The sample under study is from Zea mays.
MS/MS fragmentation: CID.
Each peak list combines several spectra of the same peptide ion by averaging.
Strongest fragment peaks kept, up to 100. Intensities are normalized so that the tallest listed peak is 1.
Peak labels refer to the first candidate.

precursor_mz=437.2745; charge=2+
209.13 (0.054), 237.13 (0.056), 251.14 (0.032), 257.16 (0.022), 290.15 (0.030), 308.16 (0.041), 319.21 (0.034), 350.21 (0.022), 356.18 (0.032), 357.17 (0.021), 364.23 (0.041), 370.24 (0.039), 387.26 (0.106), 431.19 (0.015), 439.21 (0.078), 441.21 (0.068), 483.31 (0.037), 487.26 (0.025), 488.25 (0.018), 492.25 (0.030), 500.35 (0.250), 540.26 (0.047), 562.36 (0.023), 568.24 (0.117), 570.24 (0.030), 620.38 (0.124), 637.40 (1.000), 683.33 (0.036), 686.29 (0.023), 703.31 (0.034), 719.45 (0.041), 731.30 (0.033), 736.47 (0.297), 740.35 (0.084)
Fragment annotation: 387.26 [y3 +LVR], 500.35 [y4 +L], 637.40 [y5 +H], 319.21 [y5^2], 736.47 [y6 +V], 237.13 [b2 +HV], 350.21 [b6^2], 257.16 [y2-NH3], 370.24 [y3-NH3], 483.31 [y4-NH3], 620.38 [y5-NH3], 719.45 [y6-NH3], 356.18 [b3-H2O], 209.13 [a2], 364.23 [internal-HLL]
Proposed sequence: HVHLLVR - 99%
Formula: C40H68N14O8
Monoisotopic mass: 872.5345 Da
Order taken from the database: L5-V6